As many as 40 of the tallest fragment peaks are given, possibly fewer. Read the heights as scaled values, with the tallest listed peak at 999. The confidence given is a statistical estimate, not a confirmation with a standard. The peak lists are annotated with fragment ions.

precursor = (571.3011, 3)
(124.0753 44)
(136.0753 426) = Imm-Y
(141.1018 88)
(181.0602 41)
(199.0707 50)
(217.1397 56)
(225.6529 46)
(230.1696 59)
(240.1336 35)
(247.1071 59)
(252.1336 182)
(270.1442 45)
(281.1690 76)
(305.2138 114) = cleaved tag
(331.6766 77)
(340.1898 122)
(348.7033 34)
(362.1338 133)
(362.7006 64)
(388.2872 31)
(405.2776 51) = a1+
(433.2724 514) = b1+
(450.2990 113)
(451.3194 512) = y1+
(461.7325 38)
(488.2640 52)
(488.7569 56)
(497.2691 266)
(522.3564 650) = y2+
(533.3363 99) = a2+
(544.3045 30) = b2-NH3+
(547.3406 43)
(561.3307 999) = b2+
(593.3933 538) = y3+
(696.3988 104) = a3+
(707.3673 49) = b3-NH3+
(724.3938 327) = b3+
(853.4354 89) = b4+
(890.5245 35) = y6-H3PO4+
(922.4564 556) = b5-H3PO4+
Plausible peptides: {"[+304.2071]-QQYES[+79.9663]VAAK[+304.2071]": "confident, 99%"}
Elemental formula: C60[13C]14H121N14[15N]4O25P; Monoisotopic mass: 1710.8839 Da; Matched intensity: 74%; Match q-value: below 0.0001; Source protein: Vimentin (VIM, P08670); Precursor neutral mass: 1710.881 Da; Residues whose order the peaks leave open: S5-V6

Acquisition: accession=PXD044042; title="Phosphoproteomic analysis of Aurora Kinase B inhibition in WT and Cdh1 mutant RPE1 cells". The origin of the sample is Homo sapiens. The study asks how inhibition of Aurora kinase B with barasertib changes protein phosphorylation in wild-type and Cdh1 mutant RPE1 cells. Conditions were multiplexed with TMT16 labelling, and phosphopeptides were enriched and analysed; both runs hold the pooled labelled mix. Sample details: strain: RPE1; material: cells; tmt mix: wild type and Cdh1 mutant, barasertib and untreated. Protein cleavage by trypsin. Tandem mass spectra were obtained on Orbitrap Eclipse by means of HCD fragmentation.